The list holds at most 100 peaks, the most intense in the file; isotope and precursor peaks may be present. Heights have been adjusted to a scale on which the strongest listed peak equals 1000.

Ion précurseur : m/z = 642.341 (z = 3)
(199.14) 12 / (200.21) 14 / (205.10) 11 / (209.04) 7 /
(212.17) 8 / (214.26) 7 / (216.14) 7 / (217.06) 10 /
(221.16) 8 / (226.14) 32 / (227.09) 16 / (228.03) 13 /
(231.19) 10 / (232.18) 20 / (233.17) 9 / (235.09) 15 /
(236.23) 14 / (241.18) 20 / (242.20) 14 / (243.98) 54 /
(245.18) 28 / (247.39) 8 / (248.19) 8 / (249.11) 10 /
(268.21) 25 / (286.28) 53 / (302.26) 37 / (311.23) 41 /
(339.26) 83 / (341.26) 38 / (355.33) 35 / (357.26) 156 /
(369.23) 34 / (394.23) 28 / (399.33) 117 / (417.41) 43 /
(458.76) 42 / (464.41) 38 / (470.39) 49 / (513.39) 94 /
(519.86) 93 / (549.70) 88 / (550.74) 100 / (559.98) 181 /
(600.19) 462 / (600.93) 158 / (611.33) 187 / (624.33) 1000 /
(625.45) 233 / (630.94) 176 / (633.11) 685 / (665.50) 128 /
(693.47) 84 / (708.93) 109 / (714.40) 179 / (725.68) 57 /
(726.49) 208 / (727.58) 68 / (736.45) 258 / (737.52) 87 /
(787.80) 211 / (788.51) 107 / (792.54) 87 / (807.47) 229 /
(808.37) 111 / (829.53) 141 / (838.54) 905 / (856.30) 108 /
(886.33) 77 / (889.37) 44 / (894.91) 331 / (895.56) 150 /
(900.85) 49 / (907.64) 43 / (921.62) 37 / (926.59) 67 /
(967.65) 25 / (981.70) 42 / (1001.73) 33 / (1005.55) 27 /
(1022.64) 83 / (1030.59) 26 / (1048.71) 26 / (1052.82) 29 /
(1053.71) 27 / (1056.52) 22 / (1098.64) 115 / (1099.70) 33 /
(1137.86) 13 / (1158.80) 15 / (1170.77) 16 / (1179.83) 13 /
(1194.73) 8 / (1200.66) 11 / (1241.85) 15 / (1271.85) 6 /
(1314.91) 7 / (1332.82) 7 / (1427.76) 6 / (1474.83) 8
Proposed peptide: K(+8)ITFLDTPGHAAFTTMR(+10)
ID confidence: 0.99
Modifications: a heavy SILAC label on K1 and a heavy SILAC label on R17
Formula: C74[13C]12H135N17[15N]6O24S
Calculated mass: 1923.9996 Da
Explained intensity: 49%
Bond coverage: 12 of 16
From protein: Translation initiation factor IF-2 (infB, A6QGG8)
Location: 257-273
Taxon: Staphylococcus aureus
Peak assignments: 417.41 [y3]; 665.50 [y5]; 736.45 [y6]; 807.47 [y7]; 1098.64 [y10]; 549.70 [y10++]; 600.19 [y11++]; 1427.76 [y13]; 714.40 [y13++]; 787.80 [y14++]; 838.54 [y15++]; 894.91 [y16++]; 611.33 [b5]; 726.49 [b6]; 981.70 [b9]; 559.98 [b10++]; 630.94 [b12++]; 399.33 [y3-H2O]; 926.59 [y8-H2O]; 829.53 [y15-H2O++]; 907.64 [b8-NH3]; 470.39 [a4]; 727.58 [b6 13C]; 737.52 [y6 13C]; 808.37 [y7 13C]; 1099.70 [y10 13C]

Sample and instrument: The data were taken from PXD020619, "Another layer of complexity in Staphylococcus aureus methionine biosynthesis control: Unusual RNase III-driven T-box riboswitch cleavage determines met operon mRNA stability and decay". Sample: Staphylococcus aureus subsp. aureus str. Newman. Conditions of this sample: strain: Newman; material: cells; medium: chemically defined medium without methionine; treatment: methionine addition after methionine deprivation; dose: 10 mM methionine. Proteolysis: trypsin. Fragment m/z values are accurate only to about 0.5.